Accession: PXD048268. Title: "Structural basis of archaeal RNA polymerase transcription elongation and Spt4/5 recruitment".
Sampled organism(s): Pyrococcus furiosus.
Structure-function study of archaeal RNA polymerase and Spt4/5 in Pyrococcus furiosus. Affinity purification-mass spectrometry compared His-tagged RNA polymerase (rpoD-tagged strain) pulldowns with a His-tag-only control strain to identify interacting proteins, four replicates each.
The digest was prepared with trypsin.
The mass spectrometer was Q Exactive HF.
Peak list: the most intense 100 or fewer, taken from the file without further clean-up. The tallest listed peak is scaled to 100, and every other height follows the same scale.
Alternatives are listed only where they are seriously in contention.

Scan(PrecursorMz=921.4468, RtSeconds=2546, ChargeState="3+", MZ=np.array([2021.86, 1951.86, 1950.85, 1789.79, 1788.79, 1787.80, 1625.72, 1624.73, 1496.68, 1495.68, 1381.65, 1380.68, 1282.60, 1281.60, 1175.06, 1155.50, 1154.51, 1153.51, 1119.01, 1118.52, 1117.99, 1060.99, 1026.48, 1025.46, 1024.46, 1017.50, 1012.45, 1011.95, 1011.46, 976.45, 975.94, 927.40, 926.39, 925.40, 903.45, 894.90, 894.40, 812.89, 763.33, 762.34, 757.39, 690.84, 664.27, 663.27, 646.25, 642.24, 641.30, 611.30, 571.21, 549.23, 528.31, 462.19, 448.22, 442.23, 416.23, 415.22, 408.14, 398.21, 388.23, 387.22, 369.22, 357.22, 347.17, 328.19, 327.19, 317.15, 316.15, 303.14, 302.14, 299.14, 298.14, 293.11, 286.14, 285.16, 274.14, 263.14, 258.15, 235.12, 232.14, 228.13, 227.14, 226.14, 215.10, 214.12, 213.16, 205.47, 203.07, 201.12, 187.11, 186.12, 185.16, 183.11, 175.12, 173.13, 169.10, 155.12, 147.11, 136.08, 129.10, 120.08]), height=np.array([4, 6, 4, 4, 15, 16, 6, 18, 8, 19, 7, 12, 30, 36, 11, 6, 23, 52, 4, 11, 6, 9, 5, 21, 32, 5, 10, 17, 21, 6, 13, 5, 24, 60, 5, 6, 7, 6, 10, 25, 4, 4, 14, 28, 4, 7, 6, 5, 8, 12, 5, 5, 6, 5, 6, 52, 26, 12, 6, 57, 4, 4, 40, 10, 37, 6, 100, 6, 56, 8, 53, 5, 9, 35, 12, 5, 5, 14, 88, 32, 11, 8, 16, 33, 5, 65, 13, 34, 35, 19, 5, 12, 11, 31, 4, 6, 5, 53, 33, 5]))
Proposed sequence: ISDVINVAYYEDVKEVYVNSDDGR - almost certain, 99%
PTMs: none
Error: +3.7 ppm
Share of listed intensity explained: 78%
Bonds covered: 22 of 23
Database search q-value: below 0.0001
Taxon: Pyrococcus furiosus
Measured neutral mass: 2761.319 Da
Residues the ladder does not order: I1-S2
Ions assigned: 136.08 immonium Y, 173.13 a2, 175.12 y1, 183.11 b2-H2O, 185.16 internal-VI-CO, 186.12 internal-NV-CO, 187.11 internal-DV-CO, 201.12 b2, 203.07 internal-SD, 213.16 internal-VI, 214.12 internal-NV, 215.10 internal-DV, 228.13 internal-IN, 232.14 y2, 258.15 internal-KE, 263.14 internal-VY, 285.16 internal-NVA, 293.11 internal-YE, 298.14 b3-H2O, 302.14 internal-SDV, 303.14 internal-SDV M+1, 316.15 b3, 317.15 b3 M+1, 328.19 internal-DVI, 347.17 y3, 357.22 internal-VKE, 387.22 a4, 388.23 a4 M+1, 408.14 internal-YED, 415.22 b4, 416.23 b4 M+1, 442.23 internal-DVIN, 448.22 internal-NVAY, 462.19 y4, 528.31 b5, 549.23 y5, 641.30 y11 2+, 646.25 y6-NH3, 663.27 y6, 664.27 y6 M+1, 690.84 y12 2+, 762.34 y7, 812.89 y14 2+, 894.40 y15 2+, 894.90 y15 2+ M+1, 925.40 y8, 975.94 y16 2+, 976.45 y16 2+ M+1, 1011.46 y17 2+, 1024.46 y9, 1025.46 y9 M+1, 1060.99 y18 2+, 1117.99 y19 2+, 1153.51 y10, 1154.51 y10 M+1, 1281.60 y11, 1282.60 y11 M+1, 1380.68 y12, 1495.68 y13, 1496.68 y13 M+1, 1624.73 y14, 1625.72 y14 M+1, 1787.80 y15, 1950.85 y16, 1951.86 y16 M+1